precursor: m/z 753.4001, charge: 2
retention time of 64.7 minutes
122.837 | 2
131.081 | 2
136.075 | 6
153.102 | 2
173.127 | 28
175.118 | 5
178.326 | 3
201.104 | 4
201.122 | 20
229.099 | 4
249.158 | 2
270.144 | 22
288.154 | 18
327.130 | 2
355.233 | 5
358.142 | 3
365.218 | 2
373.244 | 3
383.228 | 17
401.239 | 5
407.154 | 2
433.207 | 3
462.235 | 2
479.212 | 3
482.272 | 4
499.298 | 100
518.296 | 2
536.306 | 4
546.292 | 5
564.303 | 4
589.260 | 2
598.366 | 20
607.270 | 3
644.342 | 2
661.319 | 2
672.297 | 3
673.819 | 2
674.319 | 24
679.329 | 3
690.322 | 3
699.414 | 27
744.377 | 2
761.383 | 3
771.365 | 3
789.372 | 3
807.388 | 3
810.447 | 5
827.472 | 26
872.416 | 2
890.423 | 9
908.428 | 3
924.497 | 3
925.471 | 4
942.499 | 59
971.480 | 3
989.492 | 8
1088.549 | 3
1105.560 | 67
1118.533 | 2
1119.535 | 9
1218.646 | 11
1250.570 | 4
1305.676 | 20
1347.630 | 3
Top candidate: SLSLYDQTVPNLR
Confidence: confident, 99%
Precursor error: -1.9 ppm
Explained intensity: 82%
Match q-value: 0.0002
Measured neutral mass: 1504.786 Da
Specificity: one end was not made by the enzyme
Order taken from the database: S1-L2, P10-L12
Fragment assignments: imm. Y at 136.075, a2+ at 173.127, y1+ at 175.118, b2+ at 201.122, b3-H2O+ at 270.144, b3+ at 288.154, a4+ at 373.244, b4-H2O+ at 383.228, b4+ at 401.239, internal-YDQ at 407.154, internal-SLYD at 479.212, y4-NH3+ at 482.272, y4+ at 499.298, a5+ at 536.306, b5-H2O+ at 546.292, b5+ at 564.303, y5+ at 598.366, y11-H2O++ at 644.342, b6-H2O+ at 661.319, b6+ at 679.329, y6+ at 699.414, b7-H2O+ at 789.372, b7+ at 807.388, y7-NH3+ at 810.447, y7+ at 827.472, b8-H2O+ at 890.423, b8+ at 908.428, y8-NH3+ at 925.471, y8+ at 942.499, b9-H2O+ at 989.492, y9+ at 1105.560, y10+ at 1218.646, y11+ at 1305.676

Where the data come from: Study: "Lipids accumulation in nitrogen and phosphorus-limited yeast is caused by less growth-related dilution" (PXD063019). Species in the dataset: Yarrowia lipolytica and Rhodotorula toruloides. Recorded for this sample: strain: IFO0880; material: cells; method: label-free data-dependent acquisition, Orbitrap Fusion Lumos. Protein digestion was performed with trypsin. Ion dissociation was performed by HCD.